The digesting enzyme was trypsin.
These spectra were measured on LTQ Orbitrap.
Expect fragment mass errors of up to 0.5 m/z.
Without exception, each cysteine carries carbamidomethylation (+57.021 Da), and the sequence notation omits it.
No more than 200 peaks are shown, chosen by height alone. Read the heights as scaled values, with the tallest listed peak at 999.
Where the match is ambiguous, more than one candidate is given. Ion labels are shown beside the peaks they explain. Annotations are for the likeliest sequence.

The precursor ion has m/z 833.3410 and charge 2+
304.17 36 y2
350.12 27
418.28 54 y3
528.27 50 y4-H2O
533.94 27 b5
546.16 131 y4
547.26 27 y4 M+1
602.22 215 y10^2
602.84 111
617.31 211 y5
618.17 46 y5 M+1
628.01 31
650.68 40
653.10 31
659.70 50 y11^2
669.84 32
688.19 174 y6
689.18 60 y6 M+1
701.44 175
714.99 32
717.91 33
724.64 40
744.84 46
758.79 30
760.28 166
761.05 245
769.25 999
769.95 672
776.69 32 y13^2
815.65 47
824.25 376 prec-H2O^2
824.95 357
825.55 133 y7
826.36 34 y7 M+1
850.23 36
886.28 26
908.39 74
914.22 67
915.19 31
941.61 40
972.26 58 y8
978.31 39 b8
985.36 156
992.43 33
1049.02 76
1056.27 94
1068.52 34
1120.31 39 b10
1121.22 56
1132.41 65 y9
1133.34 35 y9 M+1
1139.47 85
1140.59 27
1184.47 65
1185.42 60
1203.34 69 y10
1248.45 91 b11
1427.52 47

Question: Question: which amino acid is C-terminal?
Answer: R, arginine.

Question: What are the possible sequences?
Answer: LSM(ox)DACM(ox)HAAQNER [very high, 99%]

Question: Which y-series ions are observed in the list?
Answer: y2, y3, y4, y5, y6, y7, y8, y9, y10, y11 and y13.

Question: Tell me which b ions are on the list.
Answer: b5, b8, b10 and b11.

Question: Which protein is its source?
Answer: Root phototropism protein 3 (RPT3, Q9FMF5), residues 576 to 589; it is shared, with other genes numbering 3.

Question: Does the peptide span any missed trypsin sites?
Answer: None present.